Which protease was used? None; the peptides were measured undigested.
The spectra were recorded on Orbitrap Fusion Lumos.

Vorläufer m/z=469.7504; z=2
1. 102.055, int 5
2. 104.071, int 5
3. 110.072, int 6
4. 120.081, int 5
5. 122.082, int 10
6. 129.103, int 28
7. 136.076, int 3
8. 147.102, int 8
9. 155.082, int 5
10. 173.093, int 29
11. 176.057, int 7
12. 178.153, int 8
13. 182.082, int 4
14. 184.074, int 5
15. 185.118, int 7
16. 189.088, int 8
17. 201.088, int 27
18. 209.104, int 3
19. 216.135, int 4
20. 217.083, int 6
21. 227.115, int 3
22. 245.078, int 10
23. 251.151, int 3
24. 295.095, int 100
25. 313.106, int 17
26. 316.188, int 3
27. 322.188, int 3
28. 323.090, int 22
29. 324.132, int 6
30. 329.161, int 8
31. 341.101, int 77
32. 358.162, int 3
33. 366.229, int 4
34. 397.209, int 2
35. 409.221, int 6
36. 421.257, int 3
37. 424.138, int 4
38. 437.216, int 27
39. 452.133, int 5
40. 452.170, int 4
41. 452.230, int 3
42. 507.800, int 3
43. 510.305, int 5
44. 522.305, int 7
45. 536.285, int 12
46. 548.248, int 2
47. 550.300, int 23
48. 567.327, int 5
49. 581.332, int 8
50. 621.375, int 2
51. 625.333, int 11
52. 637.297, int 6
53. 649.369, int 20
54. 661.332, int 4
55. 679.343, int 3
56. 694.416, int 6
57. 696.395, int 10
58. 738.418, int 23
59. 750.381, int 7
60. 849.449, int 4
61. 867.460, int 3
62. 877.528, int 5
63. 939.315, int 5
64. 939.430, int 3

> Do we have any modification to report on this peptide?
None.

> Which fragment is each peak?
102.055 -> immonium E; 110.072 -> immonium H; 173.093 -> a2; 201.088 -> b2; 421.257 -> y4-H2O; 510.305 -> y5; 625.333 -> y6; 637.297 -> b6; 738.418 -> y7; 750.381 -> b7; 849.449 -> b8; 867.460 -> y8

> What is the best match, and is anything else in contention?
{"AEIDAHLVA": "confident"}

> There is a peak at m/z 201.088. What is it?
mz=201.088; ion=b2; description=the first 2 residues (AE), charge 1+